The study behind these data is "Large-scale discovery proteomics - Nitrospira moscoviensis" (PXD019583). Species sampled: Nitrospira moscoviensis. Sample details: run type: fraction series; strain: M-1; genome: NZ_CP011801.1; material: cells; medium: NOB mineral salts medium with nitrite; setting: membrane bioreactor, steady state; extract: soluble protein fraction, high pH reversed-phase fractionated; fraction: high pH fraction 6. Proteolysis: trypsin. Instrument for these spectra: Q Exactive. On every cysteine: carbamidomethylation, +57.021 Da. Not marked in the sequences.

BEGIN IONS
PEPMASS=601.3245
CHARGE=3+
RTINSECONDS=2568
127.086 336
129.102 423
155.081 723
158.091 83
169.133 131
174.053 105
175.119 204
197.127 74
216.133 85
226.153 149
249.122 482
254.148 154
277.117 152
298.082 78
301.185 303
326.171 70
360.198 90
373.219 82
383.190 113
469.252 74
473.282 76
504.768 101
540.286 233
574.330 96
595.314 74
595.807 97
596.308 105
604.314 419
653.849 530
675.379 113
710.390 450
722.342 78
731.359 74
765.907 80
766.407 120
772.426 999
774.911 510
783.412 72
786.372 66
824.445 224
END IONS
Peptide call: GPVELVQAAHEAARPTR
Confidence: confident
Chemical formula: C77H128N26O24
Error: -4.3 ppm
Matched intensity: 62%
Backbone bonds with an ion: 10 of 16
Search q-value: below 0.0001
Source protein: Putative anti-sigma regulatory factor, serine/threonine protein kinase (NITMOv2_2684, A0A0K2GDR4)
Residues whose order the peaks leave open: G1-P2, H10-R14, P15-T16
Labelled peaks: y1 = 175.119; y3 = 373.219; y8++ = 469.252; y9++ = 504.768; y10++ = 540.286; y11++ = 604.314; y12++ = 653.849; y13++ = 710.390; y14++ = 774.911; y15++ = 824.445; b2 = 155.081; b3 = 254.148; b4 = 383.190; y1-NH3 = 158.091; y7-NH3 = 783.412; y11-NH3++ = 595.807; y14-H2O++ = 765.907; a2 = 127.086; a3 = 226.153; precursor-H2O+++ = 595.314; PV-CO internal = 169.133; PV internal = 197.127; PVE internal = 326.171; y11-NH3++ isotope = 596.308; y14-H2O++ isotope = 766.407